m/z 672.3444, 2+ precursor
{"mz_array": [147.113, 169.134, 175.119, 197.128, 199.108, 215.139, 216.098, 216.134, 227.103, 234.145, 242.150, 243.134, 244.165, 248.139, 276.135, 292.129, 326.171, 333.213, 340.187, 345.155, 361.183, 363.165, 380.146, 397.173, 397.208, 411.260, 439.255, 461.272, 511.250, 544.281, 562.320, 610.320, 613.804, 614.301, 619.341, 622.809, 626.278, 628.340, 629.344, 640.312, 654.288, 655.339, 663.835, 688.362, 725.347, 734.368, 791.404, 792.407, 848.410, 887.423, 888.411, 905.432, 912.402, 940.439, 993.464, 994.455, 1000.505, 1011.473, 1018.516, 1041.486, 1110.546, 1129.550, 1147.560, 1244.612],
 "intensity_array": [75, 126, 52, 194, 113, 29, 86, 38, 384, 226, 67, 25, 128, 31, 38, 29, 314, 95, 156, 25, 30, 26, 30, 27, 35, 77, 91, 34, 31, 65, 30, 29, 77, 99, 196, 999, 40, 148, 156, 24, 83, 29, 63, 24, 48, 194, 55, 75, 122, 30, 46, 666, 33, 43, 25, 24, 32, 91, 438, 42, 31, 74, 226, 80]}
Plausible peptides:
#1 VPEIGNN(deam)GTQVSK - firm
PTMs: deamidation on N7 | Mass error: +1.0 ppm | Intensity explained: 81% | Cleavages seen: 12 of 12 | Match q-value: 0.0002 | From protein: Proliferation marker protein Ki-67 (Mki67, E9PVX6) | Position in protein: 2816-2828
Marked peaks:
- y1+, 147.113
- a2+, 169.134
- b2+, 197.128
- PE-CO internal, 199.108
- EI-CO internal, 215.139
- y2-H2O+, 216.134
- PE internal, 227.103
- y2+, 234.145
- EI internal, 243.134
- b3+, 326.171
- y3+, 333.213
- PEI internal, 340.187
- PEIG internal, 397.208
- a4+, 411.260
- b4+, 439.255
- y4+, 461.272
- PEIGN internal, 511.250
- y5+, 562.320
- b6+, 610.320
- y12-H2O++, 613.804
- y12-NH3++, 614.301
- y6+, 619.341
- y12++, 622.809
- PEIGNN(deam) internal, 626.278
- prec-NH3++, 663.835
- b7+, 725.347
- y7+, 734.368
- y8+, 848.410
- y9-H2O+, 887.423
- y9-NH3+, 888.411
- y9+, 905.432
- b10-H2O+, 993.464
- b10-NH3+, 994.455
- y10-H2O+, 1000.505
- b10+, 1011.473
- y10+, 1018.516
- b11+, 1110.546
- y11-H2O+, 1129.550
- y11+, 1147.560
- y12+, 1244.612

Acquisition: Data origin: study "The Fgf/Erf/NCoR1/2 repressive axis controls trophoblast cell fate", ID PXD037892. This sample is of Mus musculus origin. Recorded for this sample: strain: TSGFP trophoblast stem cell line; material: trophoblast stem cells; genotype: Tbl1x-3xFlag overexpression; treatment: PD0325901; dose: 3 µM; extract: anti-FLAG co-immunoprecipitation of nuclear extract, on-bead digest; method: Orbitrap Fusion Lumos. The enzyme used for digestion was trypsin. Precursor fragmentation: HCD.